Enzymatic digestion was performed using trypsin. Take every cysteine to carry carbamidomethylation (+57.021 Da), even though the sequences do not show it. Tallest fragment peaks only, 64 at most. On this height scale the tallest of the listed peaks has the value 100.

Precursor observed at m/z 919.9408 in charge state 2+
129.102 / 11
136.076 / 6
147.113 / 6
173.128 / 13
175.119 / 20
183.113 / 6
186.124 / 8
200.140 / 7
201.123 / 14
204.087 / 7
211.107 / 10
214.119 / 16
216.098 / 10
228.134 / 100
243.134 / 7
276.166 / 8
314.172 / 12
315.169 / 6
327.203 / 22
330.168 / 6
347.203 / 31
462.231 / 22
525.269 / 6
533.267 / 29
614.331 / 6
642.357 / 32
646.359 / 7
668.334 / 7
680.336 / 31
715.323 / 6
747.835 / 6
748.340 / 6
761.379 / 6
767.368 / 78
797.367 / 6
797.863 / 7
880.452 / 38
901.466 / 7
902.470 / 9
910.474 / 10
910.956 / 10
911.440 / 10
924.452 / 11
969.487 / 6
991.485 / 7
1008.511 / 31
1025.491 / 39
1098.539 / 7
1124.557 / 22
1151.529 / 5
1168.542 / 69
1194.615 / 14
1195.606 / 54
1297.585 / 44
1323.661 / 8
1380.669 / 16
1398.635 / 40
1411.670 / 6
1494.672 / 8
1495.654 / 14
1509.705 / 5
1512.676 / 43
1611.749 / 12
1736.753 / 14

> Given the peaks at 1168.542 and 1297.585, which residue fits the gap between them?
Here the gap is 129.043, a match for glutamate (E) with its residue mass of 129.043.

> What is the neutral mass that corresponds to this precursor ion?
1837.867 Da = 2 × (m/z − 1.00728).

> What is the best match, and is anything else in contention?
INVNTECQLSFADATR
Estimated confidence: 99%
Also possible: nothing close

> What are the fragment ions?
int. LS-CO 173.128
y1 175.119
int. LS-H2O 183.113
int. NV-CO 186.124
a2 200.140
int. LS 201.123
b2-NH3 211.107
int. NV 214.119
int. NT 216.098
b2 228.134
y2 276.166
int. VNT 315.169
b3 327.203
y3 347.203
y4 462.231
b5-NH3 525.269
y5 533.267
y6 680.336
y13-H2O^2 747.835
y13-H2O^2 isotope 748.340
y7 767.368
y14-H2O^2 797.367
y14-NH3^2 797.863
y8 880.452
y9-NH3 991.485
y9 1008.511
y10 1168.542
y11 1297.585
y12 1398.635
y13-H2O 1494.672
y13-NH3 1495.654
y13 1512.676
y14 1611.749

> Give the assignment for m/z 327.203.
What appears at m/z 327.203 is b3, namely the first 3 residues (INV), charge 1+.

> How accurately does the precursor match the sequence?
Calculated m/z: 919.9387; error: +2.3 ppm.

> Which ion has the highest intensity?
Ion b2 is the peak at m/z 228.134: the first 2 residues (IN), charge 1+.

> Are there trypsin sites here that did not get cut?
There are none.